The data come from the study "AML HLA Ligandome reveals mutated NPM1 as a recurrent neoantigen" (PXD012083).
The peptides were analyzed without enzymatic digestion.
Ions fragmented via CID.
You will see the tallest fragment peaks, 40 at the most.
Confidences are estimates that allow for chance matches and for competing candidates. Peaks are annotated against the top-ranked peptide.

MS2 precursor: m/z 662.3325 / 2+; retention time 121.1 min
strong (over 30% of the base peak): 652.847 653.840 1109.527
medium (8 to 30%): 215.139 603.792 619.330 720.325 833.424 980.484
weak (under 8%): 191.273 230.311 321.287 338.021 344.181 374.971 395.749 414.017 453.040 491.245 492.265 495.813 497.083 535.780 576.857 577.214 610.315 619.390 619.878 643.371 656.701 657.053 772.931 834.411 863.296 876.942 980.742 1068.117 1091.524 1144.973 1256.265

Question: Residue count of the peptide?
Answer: 11 residues in total.

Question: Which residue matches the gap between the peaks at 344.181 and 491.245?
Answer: The step is 147.064; phenylalanine (F) has residue mass 147.068 and matches it.

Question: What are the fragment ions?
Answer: {"y2 +PV": 215.139, "y3 +E": 344.181, "y4 +F": 491.245, "b6": 720.325, "b7 +I": 833.424, "b8 +F": 980.484, "b9 +E": 1109.527, "b10++ +P": 603.792, "b9-H2O": 1091.524}

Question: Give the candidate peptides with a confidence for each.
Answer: [-17.0265]-QHKLDDIFEPV
Estimated confidence: 99%

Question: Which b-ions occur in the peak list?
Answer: b6, b7, b8, b9 and b10.

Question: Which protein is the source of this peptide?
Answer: Cytoskeleton-associated protein 5 (CKAP5, Q14008), residues 1507 to 1517.

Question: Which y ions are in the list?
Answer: y2, y3 and y4.